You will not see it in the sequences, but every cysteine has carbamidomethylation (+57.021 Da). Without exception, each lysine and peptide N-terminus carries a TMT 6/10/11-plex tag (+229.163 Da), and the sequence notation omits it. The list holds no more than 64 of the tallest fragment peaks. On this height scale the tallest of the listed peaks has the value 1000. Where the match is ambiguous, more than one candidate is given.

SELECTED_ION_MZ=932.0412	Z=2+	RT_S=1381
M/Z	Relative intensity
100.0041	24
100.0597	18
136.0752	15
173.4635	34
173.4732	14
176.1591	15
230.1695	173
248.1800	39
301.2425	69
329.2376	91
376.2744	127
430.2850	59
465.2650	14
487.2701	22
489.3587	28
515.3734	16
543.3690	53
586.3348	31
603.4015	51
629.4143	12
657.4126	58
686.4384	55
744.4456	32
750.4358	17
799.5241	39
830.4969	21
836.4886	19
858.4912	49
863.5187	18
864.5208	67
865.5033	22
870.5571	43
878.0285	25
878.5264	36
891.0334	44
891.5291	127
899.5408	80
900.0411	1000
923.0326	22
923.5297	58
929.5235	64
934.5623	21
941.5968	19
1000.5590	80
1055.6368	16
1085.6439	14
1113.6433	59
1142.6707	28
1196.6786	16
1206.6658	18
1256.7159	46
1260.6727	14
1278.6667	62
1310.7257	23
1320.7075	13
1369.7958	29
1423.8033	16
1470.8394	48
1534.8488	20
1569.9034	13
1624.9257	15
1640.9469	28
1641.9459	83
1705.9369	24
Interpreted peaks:
ion	m/z
y1	376.2744
y2	489.3587
y3	603.4015
y4	750.4358
y5	863.5187
y6	934.5623
y9	1206.6658
y10	1320.7075
y12	1534.8488
b1	329.2376
b2	430.2850
b3	543.3690
b4	657.4126
b5	744.4456
b6	858.4912
b7	929.5235
b8	1000.5590
b9	1113.6433
b10	1260.6727
y4-CH4SO	686.4384
y5-CH4SO	799.5241
y6-CH4SO	870.5571
y7-CH4SO	941.5968
y8-CH4SO	1055.6368
y9-CH4SO	1142.6707
y10-CH4SO	1256.7159
y11-CH4SO	1369.7958
y12-CH4SO	1470.8394
b10-CH4SO	1196.6786
b11-CH4SO	1310.7257
b12-CH4SO	1423.8033
a1	301.2425
a3	515.3734
a4	629.4143
a9	1085.6439
prec-CH4SO^2+	900.0411
prec-H2O^2+	923.0326
prec-NH3^2+	923.5297
tag ion	230.1695
Top hit: VTLNSNAALM[Oxidation]NIK
Confidence: 0.99
Could also be: nothing close
Theoretical neutral mass: 1862.0701 Da
Mass error: -1.2 ppm
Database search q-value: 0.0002
Taxon: Chaetomium thermophilum
Stretches of unproven order: none

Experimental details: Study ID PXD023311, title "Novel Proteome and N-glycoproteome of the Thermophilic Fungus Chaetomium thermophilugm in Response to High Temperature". In terms of species, the sample is from Thermochaetoides thermophila. Recorded for this sample: strain: CGMCC 3.17990; material: mycelium; medium: CCM medium; time: 3 days growth; temperature: 30, 50 and 55 °C mixed in one TMT set; fraction: 9. Cleaved with trypsin. The mass spectrometer used was Q Exactive Plus, with HCD as the fragmentation method.